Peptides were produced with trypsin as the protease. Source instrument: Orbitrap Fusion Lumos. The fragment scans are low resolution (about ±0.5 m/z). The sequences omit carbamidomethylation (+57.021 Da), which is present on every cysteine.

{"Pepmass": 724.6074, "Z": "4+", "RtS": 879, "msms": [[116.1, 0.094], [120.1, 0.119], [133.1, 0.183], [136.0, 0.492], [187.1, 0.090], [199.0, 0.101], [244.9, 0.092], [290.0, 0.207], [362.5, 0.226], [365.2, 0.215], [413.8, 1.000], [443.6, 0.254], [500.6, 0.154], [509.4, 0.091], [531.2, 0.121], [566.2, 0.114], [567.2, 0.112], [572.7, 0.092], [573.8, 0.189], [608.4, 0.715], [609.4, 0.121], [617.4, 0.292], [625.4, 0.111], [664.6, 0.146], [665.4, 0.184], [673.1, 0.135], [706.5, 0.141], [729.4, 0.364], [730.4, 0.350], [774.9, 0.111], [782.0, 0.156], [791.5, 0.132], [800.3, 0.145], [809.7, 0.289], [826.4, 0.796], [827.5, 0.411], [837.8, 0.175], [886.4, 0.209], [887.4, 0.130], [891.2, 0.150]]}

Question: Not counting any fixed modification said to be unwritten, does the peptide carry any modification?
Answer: No, there is none to report.

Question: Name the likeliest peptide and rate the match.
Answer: ARHGGEDYIFSLLTGYCEPPTGVSLR [99%]

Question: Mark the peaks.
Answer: 413.8 = y8 2+, 826.4 = y8, 608.4 = b6, 136.0 = Y immonium, 827.5 = y8 isotope, 729.4 = y7, 617.4 = b11 2+, 809.7 = b15 2+, 443.6 = b8 2+, 365.2 = b3, 886.4 = b8, 573.8 = b10 2+, 500.6 = b9 2+, 891.2 = b16 2+, 887.4 = b8 isotope, 531.2 = y5, 609.4 = b6 isotope, 120.1 = F immonium

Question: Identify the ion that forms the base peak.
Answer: m/z: 413.8 | Ion: y8 2+ | Description: the last 8 residues (PPTGVSLR), charge 2+

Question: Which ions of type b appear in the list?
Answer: b3, b6, b8, b9, b10, b11, b15 and b16.

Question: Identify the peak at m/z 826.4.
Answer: Identity of m/z 826.4: y8 - the last 8 residues (PPTGVSLR), charge 1+.

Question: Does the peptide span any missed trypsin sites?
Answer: Total missed: 1 (after R2).